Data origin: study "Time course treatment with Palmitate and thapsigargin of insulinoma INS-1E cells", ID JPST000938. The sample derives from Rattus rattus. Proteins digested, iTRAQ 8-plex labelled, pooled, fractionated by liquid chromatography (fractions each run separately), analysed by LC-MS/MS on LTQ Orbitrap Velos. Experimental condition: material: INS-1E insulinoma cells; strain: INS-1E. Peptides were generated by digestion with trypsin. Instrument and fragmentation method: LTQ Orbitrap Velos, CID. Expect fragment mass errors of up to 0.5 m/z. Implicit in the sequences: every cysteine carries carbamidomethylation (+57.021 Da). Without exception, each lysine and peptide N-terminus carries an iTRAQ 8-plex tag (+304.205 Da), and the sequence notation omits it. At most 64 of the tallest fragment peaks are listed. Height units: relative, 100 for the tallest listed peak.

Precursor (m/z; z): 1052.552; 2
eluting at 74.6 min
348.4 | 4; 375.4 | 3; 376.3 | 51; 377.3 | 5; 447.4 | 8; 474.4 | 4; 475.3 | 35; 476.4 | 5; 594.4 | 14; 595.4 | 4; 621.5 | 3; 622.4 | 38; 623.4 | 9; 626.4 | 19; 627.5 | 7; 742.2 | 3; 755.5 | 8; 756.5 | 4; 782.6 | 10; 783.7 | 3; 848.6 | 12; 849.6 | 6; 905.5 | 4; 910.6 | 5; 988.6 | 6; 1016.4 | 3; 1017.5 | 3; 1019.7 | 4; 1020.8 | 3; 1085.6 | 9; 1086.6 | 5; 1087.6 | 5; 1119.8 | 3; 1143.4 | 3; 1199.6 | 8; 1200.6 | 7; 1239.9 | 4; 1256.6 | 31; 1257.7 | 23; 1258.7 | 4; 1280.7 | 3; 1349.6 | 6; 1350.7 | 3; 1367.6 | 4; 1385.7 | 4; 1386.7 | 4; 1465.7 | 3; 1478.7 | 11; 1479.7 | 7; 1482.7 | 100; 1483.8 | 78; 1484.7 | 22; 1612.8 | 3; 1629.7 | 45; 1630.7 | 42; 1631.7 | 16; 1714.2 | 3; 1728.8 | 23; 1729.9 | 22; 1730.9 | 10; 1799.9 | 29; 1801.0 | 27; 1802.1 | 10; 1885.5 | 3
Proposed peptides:
1) AVFPEGPW[Dioxidation]EEPLQLR [good]
Modifications: dioxidation on W8
Calculated monoisotopic mass: 2103.0944 Da
Matched intensity: 84%
Precursor neutral mass: 2103.089 Da
Stretches of unproven order: P7-E9, P11-R15
Marked peaks: {"a1": 348.4, "b1": 376.3, "b1 isotope": 377.3, "a2": 447.4, "b2": 475.3, "b2 isotope": 476.4, "a3": 594.4, "b3": 622.4, "b3 isotope": 623.4, "y5": 626.4, "y5 isotope": 627.5, "y6": 755.5, "y6 isotope": 756.5, "b5": 848.6, "b5 isotope": 849.6, "b6": 905.5, "y8-NH3": 1085.6, "y8-NH3 isotope": 1086.6, "y9": 1199.6, "y9 isotope": 1200.6, "y10": 1256.6, "y10 isotope": 1257.7, "b9": 1349.6, "b9 isotope": 1350.7, "y11": 1385.7, "y11 isotope": 1386.7, "y12-NH3": 1465.7, "b10": 1478.7, "b10 isotope": 1479.7, "y12": 1482.7, "y12 isotope": 1483.8, "y13-NH3": 1612.8, "y13": 1629.7, "y13 isotope": 1630.7, "y14": 1728.8, "y14 isotope": 1729.9, "b13-NH3": 1799.9, "b13-NH3 isotope": 1801.0}